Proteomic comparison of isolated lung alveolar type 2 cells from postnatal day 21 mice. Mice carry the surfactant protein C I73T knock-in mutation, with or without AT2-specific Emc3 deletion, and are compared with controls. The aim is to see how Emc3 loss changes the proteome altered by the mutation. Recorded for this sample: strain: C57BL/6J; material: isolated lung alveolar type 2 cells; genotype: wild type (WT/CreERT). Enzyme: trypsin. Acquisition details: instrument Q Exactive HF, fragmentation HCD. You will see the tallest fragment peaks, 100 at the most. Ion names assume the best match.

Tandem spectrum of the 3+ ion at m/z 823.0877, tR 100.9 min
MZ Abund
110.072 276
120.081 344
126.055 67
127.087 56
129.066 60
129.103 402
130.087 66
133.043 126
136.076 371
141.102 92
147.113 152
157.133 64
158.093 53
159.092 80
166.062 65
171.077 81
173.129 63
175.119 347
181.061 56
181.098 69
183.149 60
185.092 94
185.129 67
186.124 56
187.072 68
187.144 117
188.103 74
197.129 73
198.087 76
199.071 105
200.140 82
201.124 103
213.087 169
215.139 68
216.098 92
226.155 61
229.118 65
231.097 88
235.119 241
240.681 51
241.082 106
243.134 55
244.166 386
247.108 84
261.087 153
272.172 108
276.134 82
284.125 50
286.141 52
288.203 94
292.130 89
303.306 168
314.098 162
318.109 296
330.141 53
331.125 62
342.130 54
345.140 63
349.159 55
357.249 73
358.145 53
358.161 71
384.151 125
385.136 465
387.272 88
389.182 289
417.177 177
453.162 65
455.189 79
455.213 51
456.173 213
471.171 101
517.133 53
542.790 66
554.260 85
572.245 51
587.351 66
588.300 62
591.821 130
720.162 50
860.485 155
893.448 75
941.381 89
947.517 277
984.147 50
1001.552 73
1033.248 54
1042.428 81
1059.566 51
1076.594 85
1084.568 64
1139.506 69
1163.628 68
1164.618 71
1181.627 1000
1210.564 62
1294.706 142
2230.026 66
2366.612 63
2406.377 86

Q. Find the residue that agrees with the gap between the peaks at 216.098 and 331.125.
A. The two peaks differ by 115.027; this matches aspartate (D), residue mass 115.027.

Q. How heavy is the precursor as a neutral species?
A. M = (m/z − 1.00728) × 3 = 2466.241 Da.

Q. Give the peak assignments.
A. {"175.119": "y1+ +R", "288.203": "y2+ +L", "387.272": "y3+ +V", "587.351": "y5+ +AE", "860.485": "y8+ +SSV", "947.517": "y9+ +S", "1084.568": "y10+ +H", "542.790": "y10++", "1181.627": "y11+ +P", "1294.706": "y12+ +L", "216.098": "b2+ +QS", "331.125": "b3+ +D", "158.093": "y1-NH3+", "1163.628": "y11-H2O+", "198.087": "b2-H2O+", "199.071": "b2-NH3+", "314.098": "b3-NH3+", "384.151": "b4-H2O+", "385.136": "b4-NH3+", "455.189": "b5-H2O+", "456.173": "b5-NH3+", "554.260": "b6-H2O+", "941.381": "b9-H2O+", "1042.428": "b10-H2O+", "188.103": "a2+", "345.140": "internal-SDAA", "358.161": "internal-VEE", "110.072": "imm. H"}

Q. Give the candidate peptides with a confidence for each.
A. QSDAAVEEETILPHSSSVAEVLR (0.99)

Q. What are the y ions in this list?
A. y1, y2, y3, y5, y8, y9, y10, y11 and y12.

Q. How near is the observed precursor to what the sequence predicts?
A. Calc. m/z 823.0819, error +7.1 ppm.